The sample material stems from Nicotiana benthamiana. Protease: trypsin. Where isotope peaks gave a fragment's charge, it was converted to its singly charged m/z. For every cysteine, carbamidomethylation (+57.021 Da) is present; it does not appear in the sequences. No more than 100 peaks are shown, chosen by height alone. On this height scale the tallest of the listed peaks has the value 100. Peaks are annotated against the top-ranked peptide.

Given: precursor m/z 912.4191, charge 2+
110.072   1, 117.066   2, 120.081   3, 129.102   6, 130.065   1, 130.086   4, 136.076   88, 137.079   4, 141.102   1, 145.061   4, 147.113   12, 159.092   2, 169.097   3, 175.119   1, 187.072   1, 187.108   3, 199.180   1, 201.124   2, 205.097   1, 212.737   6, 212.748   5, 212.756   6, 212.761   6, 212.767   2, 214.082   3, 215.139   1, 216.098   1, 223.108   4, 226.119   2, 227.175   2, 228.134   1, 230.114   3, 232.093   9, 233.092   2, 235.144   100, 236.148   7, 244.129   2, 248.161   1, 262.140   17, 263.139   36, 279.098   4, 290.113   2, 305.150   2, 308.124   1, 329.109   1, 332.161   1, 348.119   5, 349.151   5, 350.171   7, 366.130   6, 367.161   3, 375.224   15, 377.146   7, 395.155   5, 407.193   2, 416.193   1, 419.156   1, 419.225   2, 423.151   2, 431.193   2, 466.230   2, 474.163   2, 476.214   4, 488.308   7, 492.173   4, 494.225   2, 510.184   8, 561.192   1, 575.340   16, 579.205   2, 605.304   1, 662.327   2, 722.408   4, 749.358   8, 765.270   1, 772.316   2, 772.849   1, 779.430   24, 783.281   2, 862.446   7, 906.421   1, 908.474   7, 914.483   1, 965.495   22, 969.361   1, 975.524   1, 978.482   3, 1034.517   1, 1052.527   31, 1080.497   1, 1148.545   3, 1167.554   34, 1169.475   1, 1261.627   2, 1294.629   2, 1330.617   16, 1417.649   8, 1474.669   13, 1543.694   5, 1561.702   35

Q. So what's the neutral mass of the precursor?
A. 1822.824 Da, obtained as 2 × (m/z − 1.00728).

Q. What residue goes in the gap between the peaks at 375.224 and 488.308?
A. It works out to 113.084, which fits leucine or isoleucine (L/I) (residue mass 113.084).

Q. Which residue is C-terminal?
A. It is lysine (K).

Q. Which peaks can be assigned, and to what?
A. y1 at 147.113 | y2 at 262.140 | y3 at 375.224 | y4 at 488.308 | y5 at 575.340 | y6 at 722.408 | y7 at 779.430 | y8 at 908.474 | y9 at 965.495 | y10 at 1052.527 | y11 at 1167.554 | y12 at 1330.617 | y13 at 1417.649 | y14 at 1474.669 | y15 at 1561.702 | b2 at 263.139 | b3 at 350.171 | b4 at 407.193 | b5 at 494.225 | b7 at 772.316 | y1-H2O at 129.102 | y1-NH3 at 130.086 | y2-H2O at 244.129 | y10-H2O at 1034.517 | y15-H2O at 1543.694 | y15-NH3(2+) at 772.849 | b3-H2O at 332.161 | b5-H2O at 476.214 | a2 at 235.144 | a5 at 466.230 | internal SG-CO at 117.066 | internal SG at 145.061 | internal VS-H2O at 169.097 | internal GE at 187.072 | internal VS at 187.108 | internal LL-CO at 199.180 | internal SL at 201.124 | internal GF at 205.097 | internal SGS-H2O at 214.082 | internal LL at 227.175 | internal SGS at 232.093 | internal YD at 279.098 | internal GSY-H2O at 290.113 | internal GSY at 308.124 | internal SYD-H2O at 348.119 | internal SYD at 366.130 | internal SGSY at 395.155 | internal GSYD at 423.151 | imm(F) at 120.081 | imm(Y) at 136.076 | imm(Y) isotope at 137.079 | a2 isotope at 236.148

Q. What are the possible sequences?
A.
1. YVSGSYDSGEGFSLLDK (99%)

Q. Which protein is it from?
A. Glucose-6-phosphate 1-dehydrogenase (LOC104224772, A0A1U7W820, Nicotiana sylvestris), residues 105 to 121 (not unique: other genes encoding it, 3).

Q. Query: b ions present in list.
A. b2, b3, b4, b5 and b7.

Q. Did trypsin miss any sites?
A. Count: 0.

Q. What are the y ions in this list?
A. y1, y2, y3, y4, y5, y6, y7, y8, y9, y10, y11, y12, y13, y14 and y15.